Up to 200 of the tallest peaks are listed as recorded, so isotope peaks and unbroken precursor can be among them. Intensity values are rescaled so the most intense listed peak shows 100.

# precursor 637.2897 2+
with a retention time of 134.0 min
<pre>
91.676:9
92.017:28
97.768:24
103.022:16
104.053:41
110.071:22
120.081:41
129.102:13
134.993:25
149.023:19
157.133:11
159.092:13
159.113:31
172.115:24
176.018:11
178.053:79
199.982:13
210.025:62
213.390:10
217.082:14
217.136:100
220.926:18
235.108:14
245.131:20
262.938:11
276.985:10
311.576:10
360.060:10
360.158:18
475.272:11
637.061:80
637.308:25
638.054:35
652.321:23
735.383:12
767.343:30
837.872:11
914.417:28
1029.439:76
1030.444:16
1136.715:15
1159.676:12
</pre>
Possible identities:
- MLDFDFLC(cam)GR, probability 90%
Modifications: carbamidomethylation on C8
Chemical formula: C56H84N14O16S2
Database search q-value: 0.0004
Residues the ladder does not order: M1-L2, F6-R10
Explained peaks:
ion	m/z
a2	217.136
y8	1029.439
F immonium	120.081
M immonium	104.053
y6	767.343
y7	914.417
y5	652.321
b2	245.131
b3	360.158
y8+i	1030.444

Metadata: Sample source (organism): Arabidopsis thaliana. Experimental condition: material: flowers, immunoprecipitated. Protein cleavage by trypsin. The experiment used Q Exactive as its mass spectrometer.